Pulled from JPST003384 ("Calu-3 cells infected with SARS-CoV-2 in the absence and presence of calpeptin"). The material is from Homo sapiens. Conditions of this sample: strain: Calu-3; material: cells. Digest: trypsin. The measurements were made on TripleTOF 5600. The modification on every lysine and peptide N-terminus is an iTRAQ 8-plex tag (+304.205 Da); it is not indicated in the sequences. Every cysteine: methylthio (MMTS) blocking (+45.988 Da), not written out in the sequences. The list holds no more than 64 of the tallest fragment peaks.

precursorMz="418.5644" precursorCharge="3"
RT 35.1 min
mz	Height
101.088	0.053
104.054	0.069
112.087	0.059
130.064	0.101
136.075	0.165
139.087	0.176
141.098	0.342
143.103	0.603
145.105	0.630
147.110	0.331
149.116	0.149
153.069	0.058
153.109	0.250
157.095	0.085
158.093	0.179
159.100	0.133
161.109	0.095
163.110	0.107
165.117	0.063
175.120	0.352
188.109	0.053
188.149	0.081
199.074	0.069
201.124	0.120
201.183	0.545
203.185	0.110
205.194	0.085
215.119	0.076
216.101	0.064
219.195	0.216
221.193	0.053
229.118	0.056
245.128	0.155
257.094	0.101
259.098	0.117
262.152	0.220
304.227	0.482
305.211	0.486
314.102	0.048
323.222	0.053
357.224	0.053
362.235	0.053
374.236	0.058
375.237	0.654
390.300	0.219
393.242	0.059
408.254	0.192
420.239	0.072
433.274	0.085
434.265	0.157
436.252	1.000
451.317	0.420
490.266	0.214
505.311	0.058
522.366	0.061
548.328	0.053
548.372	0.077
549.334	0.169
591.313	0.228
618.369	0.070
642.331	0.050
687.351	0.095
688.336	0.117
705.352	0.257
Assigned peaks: {"175.120": "y1", "262.152": "y2", "375.237": "y3", "490.266": "y4", "591.313": "y5", "705.352": "y6", "436.252": "b1", "549.334": "b2", "158.093": "y1-17", "245.128": "y2-17", "357.224": "y3-18", "687.351": "y6-18", "688.336": "y6-17", "408.254": "a1", "104.054": "imm(M)", "112.087": "imm(R-17)"}
Peptide: MINTDLSR (99%)
Modified residues: only the fixed ones
Chemical formula: C45[13C]7H92N15[15N]O17S
Mass error: -3.1 ppm
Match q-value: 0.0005
Protein: Large ribosomal subunit protein uL4 (RPL4, P36578)
Position in protein: 284-291
Protein's organism: Homo sapiens